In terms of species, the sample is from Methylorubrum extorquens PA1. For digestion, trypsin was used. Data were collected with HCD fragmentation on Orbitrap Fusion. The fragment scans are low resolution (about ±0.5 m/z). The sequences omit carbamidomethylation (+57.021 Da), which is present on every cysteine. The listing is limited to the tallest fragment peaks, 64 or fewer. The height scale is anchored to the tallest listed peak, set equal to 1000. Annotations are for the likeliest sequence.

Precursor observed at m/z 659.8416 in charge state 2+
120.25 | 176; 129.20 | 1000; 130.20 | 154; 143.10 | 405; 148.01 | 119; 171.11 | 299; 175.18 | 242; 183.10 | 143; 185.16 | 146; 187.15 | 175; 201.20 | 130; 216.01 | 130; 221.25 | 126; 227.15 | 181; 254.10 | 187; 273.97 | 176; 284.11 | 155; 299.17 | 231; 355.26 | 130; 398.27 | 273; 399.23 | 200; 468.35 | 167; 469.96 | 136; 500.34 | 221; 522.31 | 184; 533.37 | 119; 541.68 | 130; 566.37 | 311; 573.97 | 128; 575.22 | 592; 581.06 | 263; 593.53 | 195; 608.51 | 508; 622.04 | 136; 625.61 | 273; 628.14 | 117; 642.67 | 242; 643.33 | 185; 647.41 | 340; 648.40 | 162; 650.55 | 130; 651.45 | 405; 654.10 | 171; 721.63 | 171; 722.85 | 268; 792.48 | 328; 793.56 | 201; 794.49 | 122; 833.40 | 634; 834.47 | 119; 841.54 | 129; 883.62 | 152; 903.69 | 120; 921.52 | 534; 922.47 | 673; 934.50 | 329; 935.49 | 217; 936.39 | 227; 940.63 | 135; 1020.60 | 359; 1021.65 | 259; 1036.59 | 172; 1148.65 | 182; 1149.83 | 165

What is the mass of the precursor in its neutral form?
The expression (m/z − 1.00728) × 2 evaluates to 1317.669 Da.

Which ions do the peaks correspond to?
175.18 y1 +R
533.37 y5
647.41 y6 +N
833.40 y7 +W
934.50 y8 +T
1148.65 y10 +IT
575.22 y10²⁺
171.11 b2 +GI
284.11 b3 +I
468.35 b5-H2O
143.10 a2
648.40 y6 M+1
834.47 y7 M+1
935.49 y8 M+1
1149.83 y10 M+1

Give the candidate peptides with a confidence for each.
GIITTWNTGAER, secure

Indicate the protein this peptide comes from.
histidine kinase (KEC54_07655, A0AAX3WJ83), residues 203 to 214; the same sequence is also encoded elsewhere (other genes: 1).

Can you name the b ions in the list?
b2 and b3.

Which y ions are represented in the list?
y1, y5, y6, y7, y8 and y10.